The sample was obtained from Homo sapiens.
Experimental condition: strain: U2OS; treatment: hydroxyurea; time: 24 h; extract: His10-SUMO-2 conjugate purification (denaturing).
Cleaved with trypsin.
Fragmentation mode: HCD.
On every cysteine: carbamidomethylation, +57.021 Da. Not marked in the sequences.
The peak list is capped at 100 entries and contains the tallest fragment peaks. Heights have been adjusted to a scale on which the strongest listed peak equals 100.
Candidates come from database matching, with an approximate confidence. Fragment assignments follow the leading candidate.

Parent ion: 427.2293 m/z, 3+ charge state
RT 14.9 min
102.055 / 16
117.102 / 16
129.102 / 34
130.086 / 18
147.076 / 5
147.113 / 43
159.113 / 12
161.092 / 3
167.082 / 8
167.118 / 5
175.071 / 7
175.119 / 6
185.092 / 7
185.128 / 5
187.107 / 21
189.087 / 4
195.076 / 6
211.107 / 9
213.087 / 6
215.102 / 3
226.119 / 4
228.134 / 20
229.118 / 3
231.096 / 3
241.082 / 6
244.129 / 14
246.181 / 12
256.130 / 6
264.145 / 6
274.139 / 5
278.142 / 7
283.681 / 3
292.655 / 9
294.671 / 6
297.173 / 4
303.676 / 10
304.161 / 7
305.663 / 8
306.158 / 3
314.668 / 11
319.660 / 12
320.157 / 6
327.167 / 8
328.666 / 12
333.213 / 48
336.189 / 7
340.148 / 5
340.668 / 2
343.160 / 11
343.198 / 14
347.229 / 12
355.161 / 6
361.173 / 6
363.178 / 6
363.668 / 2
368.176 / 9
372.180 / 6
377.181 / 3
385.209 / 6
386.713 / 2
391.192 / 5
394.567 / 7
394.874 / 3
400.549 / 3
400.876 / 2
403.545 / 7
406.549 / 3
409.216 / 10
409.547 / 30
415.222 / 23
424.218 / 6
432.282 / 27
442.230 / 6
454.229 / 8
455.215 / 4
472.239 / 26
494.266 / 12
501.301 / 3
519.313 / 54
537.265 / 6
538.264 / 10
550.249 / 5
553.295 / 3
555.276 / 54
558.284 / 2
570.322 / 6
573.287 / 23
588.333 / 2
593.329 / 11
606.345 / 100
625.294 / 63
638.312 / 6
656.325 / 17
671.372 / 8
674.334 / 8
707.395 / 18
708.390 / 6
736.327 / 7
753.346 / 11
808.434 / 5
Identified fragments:
y1	147.113
y2	246.181
y3	333.213
y4	432.282
y5	519.313
y6	606.345
y6 2+	303.676
y7	707.395
y8	808.434
b2	244.129
b3	343.198
b4	472.239
b5	573.287
b6	674.334
y1-H2O	129.102
y1-NH3	130.086
y5-H2O	501.301
y6-H2O	588.333
y6-H2O 2+	294.671
b2-H2O	226.119
b4-H2O	454.229
b4-NH3	455.215
b5-H2O	555.276
b5-H2O 2+	278.142
b6-H2O	656.325
b6-H2O 2+	328.666
b7-H2O 2+	372.180
b11-H2O 2+	558.284
int(SS-CO)	147.076
int(SV-CO)	159.113
int(TS-CO)	161.092
int(SS)	175.071
int(SV)	187.107
int(TS)	189.087
int(VE-H2O)	211.107
int(ET-H2O)	213.087
int(DV)	215.102
int(VE)	229.118
int(ET)	231.096
int(SSV-H2O)	256.130
int(SSV)	274.139
int(SSVS)	361.173
immonium E	102.055
Top hit: KDVETTSSVSVK, 0.99
PTMs: none | Elemental formula: C53H94N14O22 | Monoisotopic mass: 1278.6667 Da | Intensity explained: 59% | From protein: BRCA1-A complex subunit RAP80 (UIMC1, Q96RL1) | Residues: 20-31 | Neutral mass: 1278.666 Da | Residues the ladder does not order: K1-D2